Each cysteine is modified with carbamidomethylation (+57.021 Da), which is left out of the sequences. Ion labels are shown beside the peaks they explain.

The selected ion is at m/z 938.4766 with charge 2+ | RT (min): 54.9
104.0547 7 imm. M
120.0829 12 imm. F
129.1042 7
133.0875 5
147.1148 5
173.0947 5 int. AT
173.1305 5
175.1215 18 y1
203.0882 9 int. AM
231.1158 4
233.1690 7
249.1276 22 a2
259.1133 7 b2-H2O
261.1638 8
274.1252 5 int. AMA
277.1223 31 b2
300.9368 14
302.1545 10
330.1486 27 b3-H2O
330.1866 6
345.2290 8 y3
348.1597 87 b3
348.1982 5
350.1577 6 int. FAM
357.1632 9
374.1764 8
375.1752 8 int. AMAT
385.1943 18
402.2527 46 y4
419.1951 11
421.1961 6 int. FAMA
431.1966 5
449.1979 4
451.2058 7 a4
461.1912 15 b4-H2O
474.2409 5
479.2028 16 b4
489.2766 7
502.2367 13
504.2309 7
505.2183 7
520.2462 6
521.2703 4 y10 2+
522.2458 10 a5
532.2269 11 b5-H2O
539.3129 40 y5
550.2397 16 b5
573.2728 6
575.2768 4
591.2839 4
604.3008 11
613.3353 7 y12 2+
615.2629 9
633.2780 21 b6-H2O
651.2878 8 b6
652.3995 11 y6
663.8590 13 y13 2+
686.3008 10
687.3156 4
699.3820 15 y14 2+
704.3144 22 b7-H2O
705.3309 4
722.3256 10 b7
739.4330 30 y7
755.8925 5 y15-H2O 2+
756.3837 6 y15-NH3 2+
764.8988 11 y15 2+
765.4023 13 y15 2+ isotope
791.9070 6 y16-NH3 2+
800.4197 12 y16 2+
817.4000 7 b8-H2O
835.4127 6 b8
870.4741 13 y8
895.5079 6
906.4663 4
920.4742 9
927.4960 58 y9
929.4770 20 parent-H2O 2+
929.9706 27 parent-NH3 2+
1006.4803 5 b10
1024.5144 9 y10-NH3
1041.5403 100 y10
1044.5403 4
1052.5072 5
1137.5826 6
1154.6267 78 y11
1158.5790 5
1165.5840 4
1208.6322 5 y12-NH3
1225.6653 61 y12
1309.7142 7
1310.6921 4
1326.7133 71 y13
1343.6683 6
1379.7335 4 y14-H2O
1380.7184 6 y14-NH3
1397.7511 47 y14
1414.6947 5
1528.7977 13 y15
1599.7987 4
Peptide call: EFAMATALNGMSLHGGLR
How sure: firm, 99%
Mods: none
Molecular formula: C80H130N24O24S2
Calculated mass: 1874.9131 Da
Mass error: +13.6 ppm
Matched intensity: 79%
Cleavages seen: 15 of 17
From protein: Transketolase (tkt, A0A1D2K664)
Residues: 410-427
Species: Brochothrix thermosphacta
Measured neutral mass: 1874.939 Da
Order not fixed by the main ion series: E1-F2, G16-L17

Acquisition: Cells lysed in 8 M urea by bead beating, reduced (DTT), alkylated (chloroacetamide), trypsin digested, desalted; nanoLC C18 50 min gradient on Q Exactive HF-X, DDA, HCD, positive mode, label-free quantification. Experimental condition: material: bacterial cells; medium: meat simulation medium; time: exponential growth phase. The protease used was trypsin. Which instrument and fragmentation? Q Exactive HF-X and HCD.